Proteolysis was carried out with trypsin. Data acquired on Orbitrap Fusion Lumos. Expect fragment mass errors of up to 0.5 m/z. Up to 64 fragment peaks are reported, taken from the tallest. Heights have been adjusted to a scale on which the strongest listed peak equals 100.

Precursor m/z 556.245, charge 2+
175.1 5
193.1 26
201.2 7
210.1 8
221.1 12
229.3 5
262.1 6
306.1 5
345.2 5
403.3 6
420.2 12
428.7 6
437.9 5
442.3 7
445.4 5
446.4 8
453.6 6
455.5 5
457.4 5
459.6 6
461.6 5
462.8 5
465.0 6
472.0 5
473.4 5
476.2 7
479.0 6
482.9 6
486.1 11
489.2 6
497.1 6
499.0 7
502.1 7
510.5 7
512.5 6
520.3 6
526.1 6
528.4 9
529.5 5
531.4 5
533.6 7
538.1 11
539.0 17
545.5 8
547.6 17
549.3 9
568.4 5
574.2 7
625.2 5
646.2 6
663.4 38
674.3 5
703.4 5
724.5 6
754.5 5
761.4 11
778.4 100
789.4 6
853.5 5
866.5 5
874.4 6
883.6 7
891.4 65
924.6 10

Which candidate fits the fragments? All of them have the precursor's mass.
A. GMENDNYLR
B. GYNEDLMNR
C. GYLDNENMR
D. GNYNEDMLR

It's C: GYLDNENMR.

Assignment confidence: high
Annotated peaks: y1 = 175.1, y3 = 420.2, y4 = 549.3, y5 = 663.4, y6 = 778.4, y7 = 891.4, y7 2+ = 446.4, b2 = 221.1, y3-NH3 = 403.3, y6-NH3 = 761.4, y7-NH3 = 874.4, b6-H2O = 674.3, b7-NH3 = 789.4, a2 = 193.1, precursor-H2O 2+ = 547.6